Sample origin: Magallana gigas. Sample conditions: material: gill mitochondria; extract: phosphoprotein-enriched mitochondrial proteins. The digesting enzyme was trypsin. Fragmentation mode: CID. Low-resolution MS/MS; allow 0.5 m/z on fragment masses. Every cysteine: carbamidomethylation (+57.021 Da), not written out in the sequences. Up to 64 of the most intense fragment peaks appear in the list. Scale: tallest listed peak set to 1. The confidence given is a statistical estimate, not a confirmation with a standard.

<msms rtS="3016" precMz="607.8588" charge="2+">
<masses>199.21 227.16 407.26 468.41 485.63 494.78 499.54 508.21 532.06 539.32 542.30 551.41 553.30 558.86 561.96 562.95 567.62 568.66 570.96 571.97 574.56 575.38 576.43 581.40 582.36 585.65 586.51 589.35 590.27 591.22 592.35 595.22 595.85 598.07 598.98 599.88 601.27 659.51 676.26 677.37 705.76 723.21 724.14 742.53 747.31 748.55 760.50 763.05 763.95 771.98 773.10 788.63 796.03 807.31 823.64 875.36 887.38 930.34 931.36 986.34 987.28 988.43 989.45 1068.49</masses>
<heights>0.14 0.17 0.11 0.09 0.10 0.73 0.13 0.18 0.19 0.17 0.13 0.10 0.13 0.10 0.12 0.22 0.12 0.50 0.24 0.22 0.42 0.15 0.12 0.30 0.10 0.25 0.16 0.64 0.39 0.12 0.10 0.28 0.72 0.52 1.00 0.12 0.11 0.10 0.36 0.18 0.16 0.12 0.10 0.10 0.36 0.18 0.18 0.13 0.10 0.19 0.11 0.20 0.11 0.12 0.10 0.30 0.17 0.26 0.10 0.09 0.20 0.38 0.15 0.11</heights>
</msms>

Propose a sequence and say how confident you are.
IILQASGGTNIK
Match probability: 0.99

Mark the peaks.
p-H2O++ 598.98
y10++ 494.78
y6+ 589.35
y10+ 988.43
y8+ 747.31
y7+ 676.26
y9+ 875.36
y7+ M+1 677.37
b5+ 539.32
b2+ 227.16
y10+ M+1 989.45
b11+ 1068.49
y11++ 551.41